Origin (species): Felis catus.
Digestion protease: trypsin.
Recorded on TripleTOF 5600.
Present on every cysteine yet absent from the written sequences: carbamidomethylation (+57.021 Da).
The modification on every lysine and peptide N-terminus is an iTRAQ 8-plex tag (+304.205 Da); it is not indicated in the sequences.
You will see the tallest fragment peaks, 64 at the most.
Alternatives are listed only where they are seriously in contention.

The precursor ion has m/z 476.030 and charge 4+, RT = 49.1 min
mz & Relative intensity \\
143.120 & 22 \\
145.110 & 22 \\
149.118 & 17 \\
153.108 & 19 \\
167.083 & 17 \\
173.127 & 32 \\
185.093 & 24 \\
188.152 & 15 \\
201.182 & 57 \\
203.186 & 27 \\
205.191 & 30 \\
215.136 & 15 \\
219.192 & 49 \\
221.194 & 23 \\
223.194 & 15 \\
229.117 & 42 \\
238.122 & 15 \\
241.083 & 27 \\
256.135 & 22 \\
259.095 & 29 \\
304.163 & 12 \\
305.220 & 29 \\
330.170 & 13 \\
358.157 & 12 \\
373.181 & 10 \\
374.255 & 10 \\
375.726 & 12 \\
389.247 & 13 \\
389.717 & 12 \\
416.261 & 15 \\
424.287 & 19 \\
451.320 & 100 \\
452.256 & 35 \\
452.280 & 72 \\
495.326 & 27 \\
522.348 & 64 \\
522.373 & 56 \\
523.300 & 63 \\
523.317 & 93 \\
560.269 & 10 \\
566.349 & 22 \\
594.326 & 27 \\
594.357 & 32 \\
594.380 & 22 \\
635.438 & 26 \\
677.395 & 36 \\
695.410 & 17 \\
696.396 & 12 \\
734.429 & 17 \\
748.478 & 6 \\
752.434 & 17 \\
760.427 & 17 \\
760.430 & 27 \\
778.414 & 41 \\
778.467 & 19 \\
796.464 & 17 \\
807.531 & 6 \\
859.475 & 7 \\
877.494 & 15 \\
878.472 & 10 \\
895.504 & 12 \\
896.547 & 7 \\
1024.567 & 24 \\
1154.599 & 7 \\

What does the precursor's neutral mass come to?
1900.091 Da. Working: subtract the proton mass 1.00728 from the m/z, then multiply by 4.

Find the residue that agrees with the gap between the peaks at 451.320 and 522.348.
The peaks are 71.028 apart, matching alanine (A) with residue mass 71.037.

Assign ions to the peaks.
a1 at 424.287; y1 at 451.320; b1 at 452.280; a2 at 495.326; y2 at 522.348; b2 at 523.317; a3 at 566.349; b3 at 594.357; y3 at 635.438; b4-H2O at 677.395; b4 at 695.410; b5 at 796.464; b6-H2O at 877.494; b6 at 895.504; b7 at 1024.567

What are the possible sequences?
FAATTVEEILAK
Probability correct: 99%

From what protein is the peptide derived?
Tankyrase 1-binding protein C-terminal domain-containing protein (TNKS1BP1, A0ABI7YJ91), residues 156 to 167.

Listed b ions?
b1, b2, b3, b4, b5, b6 and b7.

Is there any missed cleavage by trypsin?
It has none.

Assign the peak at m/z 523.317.
m/z 523.317 is labelled b2, which refers to the first 2 residues (FA), charge 1+.